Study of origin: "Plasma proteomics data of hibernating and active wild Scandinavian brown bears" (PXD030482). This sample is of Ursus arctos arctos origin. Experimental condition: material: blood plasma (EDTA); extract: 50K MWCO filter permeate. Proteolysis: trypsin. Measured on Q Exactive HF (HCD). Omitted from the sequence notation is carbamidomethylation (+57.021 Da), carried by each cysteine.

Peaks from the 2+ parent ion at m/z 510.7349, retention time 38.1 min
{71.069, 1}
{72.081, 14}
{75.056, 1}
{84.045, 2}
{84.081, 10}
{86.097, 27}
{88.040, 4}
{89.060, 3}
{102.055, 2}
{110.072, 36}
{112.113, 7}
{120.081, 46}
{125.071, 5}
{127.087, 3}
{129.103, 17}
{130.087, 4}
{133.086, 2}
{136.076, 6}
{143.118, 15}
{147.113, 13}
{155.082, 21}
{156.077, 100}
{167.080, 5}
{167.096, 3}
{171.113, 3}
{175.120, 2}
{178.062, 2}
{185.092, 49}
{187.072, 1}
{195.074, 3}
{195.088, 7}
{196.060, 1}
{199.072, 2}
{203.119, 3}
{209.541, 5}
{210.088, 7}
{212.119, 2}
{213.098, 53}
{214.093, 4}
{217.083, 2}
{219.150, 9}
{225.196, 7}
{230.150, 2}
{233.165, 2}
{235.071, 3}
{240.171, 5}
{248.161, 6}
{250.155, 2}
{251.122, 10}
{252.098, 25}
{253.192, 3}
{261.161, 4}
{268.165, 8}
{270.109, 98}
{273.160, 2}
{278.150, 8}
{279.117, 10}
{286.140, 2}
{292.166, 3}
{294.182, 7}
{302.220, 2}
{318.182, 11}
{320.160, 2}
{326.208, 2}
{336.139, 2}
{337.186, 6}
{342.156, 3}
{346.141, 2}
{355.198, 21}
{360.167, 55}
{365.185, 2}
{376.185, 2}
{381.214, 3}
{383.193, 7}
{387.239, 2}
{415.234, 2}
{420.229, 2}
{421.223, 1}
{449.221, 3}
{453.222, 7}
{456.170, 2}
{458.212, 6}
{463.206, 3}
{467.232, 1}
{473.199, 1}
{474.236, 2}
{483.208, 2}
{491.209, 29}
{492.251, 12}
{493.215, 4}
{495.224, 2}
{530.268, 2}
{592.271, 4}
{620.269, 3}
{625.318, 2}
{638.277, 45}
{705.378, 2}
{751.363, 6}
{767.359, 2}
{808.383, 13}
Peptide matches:
  DPGIFMFGH: firm
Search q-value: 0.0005; Observed mass: 1019.455 Da
Annotated peaks:
86.097  imm(L/I)
88.040  a1
110.072  imm(H)
120.081  imm(F)
127.087  int(PG-CO)
143.118  int(GI-CO)
155.082  int(PG)
156.077  y1
171.113  int(GI)
185.092  a2
195.074  b2-H2O
195.088  y2-H2O
213.098  y2
233.165  int(IF-CO)
251.122  int(FM-CO)
252.098  b3-H2O
261.161  int(IF)
268.165  int(PGI)
270.109  b3
279.117  int(FM)
318.182  int(GIF)
336.139  int(MFG)
342.156  y3-H2O
355.198  a4
360.167  y3
365.185  b4-H2O
376.185  y6++
383.193  b4
415.234  int(PGIF)
449.221  int(GIFM)
453.222  y8++
473.199  y4-H2O
483.208  int(FMFG)
491.209  y4
530.268  b5
638.277  y5
751.363  y6